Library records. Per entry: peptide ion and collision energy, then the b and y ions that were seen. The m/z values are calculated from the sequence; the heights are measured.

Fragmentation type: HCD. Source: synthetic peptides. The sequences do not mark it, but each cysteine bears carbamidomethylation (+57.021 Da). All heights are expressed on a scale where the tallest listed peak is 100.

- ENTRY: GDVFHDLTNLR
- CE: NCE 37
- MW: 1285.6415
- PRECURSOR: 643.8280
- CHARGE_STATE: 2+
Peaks
{173.056, 5} = b2
{175.119, 19} = y1
{272.124, 25} = b3
{288.203, 5} = y2
{402.246, 6} = y3
{419.193, 1} = b4
{434.735, 67} = y7^2+
{503.294, 16} = y4
{508.270, 12} = y8^2+
{556.251, 4} = b5
{557.804, 3} = y9^2+
{615.317, 1} = y10^2+
{616.378, 67} = y5
{671.278, 6} = b6
{731.405, 100} = y6
{784.362, 2} = b7
{868.464, 61} = y7
{885.410, 1} = b8
{999.453, 2} = b9
{1015.532, 22} = y8
{1114.600, 1} = y9

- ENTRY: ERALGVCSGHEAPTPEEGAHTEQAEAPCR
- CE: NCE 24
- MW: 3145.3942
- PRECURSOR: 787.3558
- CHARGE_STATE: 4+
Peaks
{175.119, 4} = y1
{432.202, 12} = y3
{503.239, 12} = y4
{534.256, 26} = b10^2+
{598.777, 52} = b11^2+
{599.767, 24} = y10^2+
{626.362, 3} = b6
{632.282, 8} = y5
{634.296, 100} = b12^2+
{635.286, 22} = y11^2+
{663.796, 15} = y12^2+
{695.985, 25} = b20^3+
{703.319, 9} = y6
{728.318, 9} = y13^2+
{729.668, 16} = b21^3+
{733.346, 8} = b14^2+
{739.659, 9} = y20^3+
{772.682, 15} = b22^3+
{815.368, 11} = b23^3+
{831.378, 10} = y7
{839.047, 10} = b24^3+
{841.365, 21} = y15^2+
{846.394, 7} = b16^2+
{882.061, 14} = b25^3+
{891.889, 4} = y16^2+
{905.740, 10} = b26^3+
{910.915, 8} = b17^2+
{930.446, 6} = b9
{940.416, 64} = y17^2+
{954.424, 4} = y27^3+
{960.420, 9} = y8
{974.945, 9} = b19^2+
{975.934, 33} = y18^2+
{1040.455, 11} = y19^2+
{1061.468, 13} = y9

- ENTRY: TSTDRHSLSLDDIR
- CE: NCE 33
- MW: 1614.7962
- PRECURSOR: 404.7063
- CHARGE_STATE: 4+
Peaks
{144.605, 1} = y2^2+
{175.119, 40} = y1
{189.087, 9} = b2
{259.632, 1} = y4^2+
{262.456, 1} = b7^3+
{288.203, 100} = y2
{290.135, 1} = b3
{349.664, 10} = b6^2+
{393.180, 29} = b7^2+
{403.230, 29} = y3
{449.723, 10} = b8^2+
{493.239, 24} = b9^2+
{518.257, 27} = y4
{549.781, 1} = b10^2+
{561.263, 4} = b5
{607.294, 2} = b11^2+
{631.341, 3} = y5
{664.807, 1} = b12^2+
{698.322, 6} = b6
{718.373, 4} = y6
{785.354, 6} = b7
{898.438, 1} = b8
{985.470, 1} = b9

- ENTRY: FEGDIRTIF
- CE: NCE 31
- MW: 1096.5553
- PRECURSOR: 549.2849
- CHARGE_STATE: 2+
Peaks
{166.086, 13} = y1
{277.118, 30} = b2
{536.319, 7} = y4
{649.403, 79} = y5
{764.430, 10} = y6
{819.400, 8} = b7
{821.452, 100} = y7
{932.484, 11} = b8
{950.494, 34} = y8

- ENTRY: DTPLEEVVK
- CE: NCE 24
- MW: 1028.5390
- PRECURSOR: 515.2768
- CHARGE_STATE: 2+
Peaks
{147.113, 2} = y1
{217.082, 10} = b2
{246.181, 1} = y2
{314.135, 1} = b3
{345.250, 1} = y3
{407.239, 100} = y7^2+
{427.219, 1} = b4
{457.763, 1} = y8^2+
{474.292, 1} = y4
{603.335, 5} = y5
{716.419, 4} = y6
{784.372, 1} = b7
{813.472, 26} = y7
{883.441, 1} = b8

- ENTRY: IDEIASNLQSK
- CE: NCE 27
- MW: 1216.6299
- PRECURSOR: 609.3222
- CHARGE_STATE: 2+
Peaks
{147.113, 12} = y1
{229.118, 38} = b2
{234.145, 15} = y2
{358.161, 70} = b3
{362.203, 8} = y3
{374.203, 6} = y7^2+
{471.245, 11} = b4
{475.287, 7} = y4
{589.330, 12} = y5
{676.362, 54} = y6
{747.400, 100} = y7
{860.484, 37} = y8
{989.526, 30} = y9
{1104.553, 27} = y10

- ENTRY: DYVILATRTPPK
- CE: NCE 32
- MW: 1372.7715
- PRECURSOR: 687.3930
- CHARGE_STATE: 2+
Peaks
{147.113, 2} = y1
{244.166, 9} = y2
{279.098, 100} = b2
{341.218, 29} = y3
{378.166, 80} = b3
{385.730, 1} = y7^2+
{442.266, 15} = y4
{442.272, 15} = y8^2+
{466.764, 1} = b8^2+
{491.250, 19} = b4
{498.814, 16} = y9^2+
{548.348, 12} = y10^2+
{598.367, 6} = y5
{604.334, 4} = b5
{629.880, 3} = y11^2+
{675.371, 1} = b6
{699.415, 23} = y6
{770.452, 66} = y7
{883.536, 90} = y8
{932.520, 8} = b8
{996.620, 62} = y9
{1033.568, 15} = b9
{1095.688, 13} = y10

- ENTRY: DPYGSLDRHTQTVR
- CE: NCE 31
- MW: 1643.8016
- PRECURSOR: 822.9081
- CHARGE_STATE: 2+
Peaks
{175.119, 3} = y1
{213.087, 1} = b2
{375.235, 1} = y3
{433.172, 1} = b4
{449.254, 6} = y7^2+
{503.294, 1} = y4
{604.341, 1} = y5
{633.288, 1} = b6
{635.337, 1} = y11^2+
{635.794, 1} = b11^2+
{686.318, 1} = b12^2+
{716.868, 2} = y12^2+
{741.400, 1} = y6
{765.395, 100} = y13^2+
{897.501, 1} = y7
{904.416, 1} = b8
{1270.581, 1} = b11
{1470.697, 1} = b13

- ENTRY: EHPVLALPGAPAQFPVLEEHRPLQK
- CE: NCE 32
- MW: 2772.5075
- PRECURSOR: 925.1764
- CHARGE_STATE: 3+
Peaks
{147.113, 2} = y1
{267.109, 83} = b2
{275.171, 2} = y2
{364.162, 9} = b3
{389.738, 3} = y6^2+
{454.259, 1} = y7^2+
{457.758, 2} = b9^2+
{463.230, 15} = b4
{485.308, 16} = y4
{493.277, 4} = b10^2+
{518.780, 1} = y8^2+
{575.322, 5} = y9^2+
{576.314, 15} = b5
{577.322, 5} = b12^2+
{624.857, 1} = y10^2+
{641.409, 6} = y5
{647.351, 32} = b6
{673.383, 21} = y11^2+
{746.917, 9} = y12^2+
{760.435, 33} = b7
{778.468, 16} = y6
{810.946, 2} = y13^2+
{846.465, 2} = y14^2+
{894.991, 31} = y15^2+
{907.511, 10} = y7
{914.509, 3} = b9
{930.510, 6} = y16^2+
{959.021, 5} = y17^2+
{985.547, 16} = b10
{998.531, 5} = b19^2+
{1007.547, 100} = y18^2+
{1036.553, 12} = y8
{1064.089, 16} = y19^2+
{1099.608, 9} = y20^2+
{1149.637, 12} = y9
{1153.636, 2} = b12
{1156.150, 5} = y21^2+
{1205.684, 2} = y22^2+
{1248.706, 6} = y10
{1254.210, 13} = y23^2+
{1281.695, 3} = b13
{1345.759, 63} = y11
{1428.763, 2} = b14
{1492.827, 14} = y12
{1620.886, 3} = y13
{1691.923, 3} = y14
{1788.976, 12} = y15

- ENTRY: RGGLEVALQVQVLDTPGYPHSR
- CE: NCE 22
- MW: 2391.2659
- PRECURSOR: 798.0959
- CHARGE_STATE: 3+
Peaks
{175.119, 3} = y1
{262.151, 5} = y2
{330.167, 5} = y5^2+
{342.195, 5} = b7^2+
{398.737, 24} = b8^2+
{407.204, 31} = y7^2+
{457.728, 29} = y8^2+
{462.767, 22} = b9^2+
{496.263, 48} = y4
{512.301, 45} = b10^2+
{513.278, 2} = b5
{515.241, 5} = y9^2+
{571.783, 15} = y10^2+
{576.330, 52} = b11^2+
{612.346, 13} = b6
{621.317, 8} = y11^2+
{625.864, 74} = b12^2+
{659.326, 5} = y5
{682.406, 14} = b13^2+
{683.383, 26} = b7
{685.347, 8} = y12^2+
{716.347, 9} = y6
{734.881, 8} = y13^2+
{739.920, 17} = b14^2+
{790.444, 62} = b15^2+
{796.468, 27} = b8
{813.400, 100} = y7
{838.970, 2} = b16^2+
{855.452, 3} = y15^2+
{867.481, 6} = b17^2+
{914.448, 33} = y8
{924.526, 48} = b9
{940.505, 3} = y17^2+
{949.013, 9} = b18^2+
{1023.595, 26} = b10
{1029.475, 59} = y9
{1066.068, 6} = b20^2+
{1109.584, 3} = b21^2+
{1142.559, 54} = y10
{1151.653, 21} = b11
{1241.627, 24} = y11
{1250.722, 14} = b12
{1363.806, 5} = b13
{1369.686, 13} = y12
{1468.754, 4} = y13
{1478.833, 15} = b14
{1579.880, 12} = b15